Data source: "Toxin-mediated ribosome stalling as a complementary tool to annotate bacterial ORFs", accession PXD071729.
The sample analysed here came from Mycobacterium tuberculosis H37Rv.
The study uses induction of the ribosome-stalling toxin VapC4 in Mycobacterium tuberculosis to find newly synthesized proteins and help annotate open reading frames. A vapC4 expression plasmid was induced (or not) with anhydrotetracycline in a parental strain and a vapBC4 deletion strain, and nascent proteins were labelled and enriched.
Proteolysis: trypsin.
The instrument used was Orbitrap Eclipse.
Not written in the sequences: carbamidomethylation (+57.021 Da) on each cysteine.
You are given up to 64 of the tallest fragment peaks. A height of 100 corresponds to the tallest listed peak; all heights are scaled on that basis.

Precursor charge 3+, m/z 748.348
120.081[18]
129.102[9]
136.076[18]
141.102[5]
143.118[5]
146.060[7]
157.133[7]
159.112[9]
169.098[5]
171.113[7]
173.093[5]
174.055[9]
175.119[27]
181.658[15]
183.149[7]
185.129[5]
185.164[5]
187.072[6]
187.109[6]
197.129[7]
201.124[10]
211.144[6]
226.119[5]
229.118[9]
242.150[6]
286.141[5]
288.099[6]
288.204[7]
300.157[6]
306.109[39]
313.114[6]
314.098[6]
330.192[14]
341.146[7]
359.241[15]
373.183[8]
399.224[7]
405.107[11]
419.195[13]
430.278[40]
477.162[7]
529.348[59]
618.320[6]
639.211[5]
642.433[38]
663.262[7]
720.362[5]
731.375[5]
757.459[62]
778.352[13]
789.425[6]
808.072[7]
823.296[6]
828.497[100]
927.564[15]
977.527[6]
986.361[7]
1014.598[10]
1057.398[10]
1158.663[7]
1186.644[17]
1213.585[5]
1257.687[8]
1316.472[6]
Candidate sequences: {"DW[+3.9949]IDECYAGDSVADIVAALR": "fairly confident"}
PTMs: oxidation to kynurenine on W2 | Formula: C96H147N25O35S | Monoisotopic mass: 2242.0212 Da | Backbone bonds with an ion: 16 of 19 | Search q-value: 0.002 | Organism: Mycobacterium tuberculosis
What each peak is:
828.50 y8
757.46 y7
529.35 y5
430.28 y4
306.11 b2
642.43 y6
175.12 y1
136.08 imm Y
1186.64 y12
927.56 y9
359.24 y3
419.20 b3
405.11 int(DEC)
1014.60 y10
1057.40 b8
201.12 int(ID-CO)
229.12 int(ID)
159.11 int(SV-CO)
1257.69 y13
399.22 int(VADI)
288.20 y2
986.36 b7
171.11 int(VA)
157.13 int(AL-CO)
663.26 b5
300.16 int(ADI)
288.10 b2-H2O
242.15 int(VAA)
187.11 int(SV)
823.30 b6
1316.47 b11
187.07 int(AD)
169.10 int(SV-H2O)
185.13 int(AL)
143.12 int(VA-CO)
286.14 int(VAD)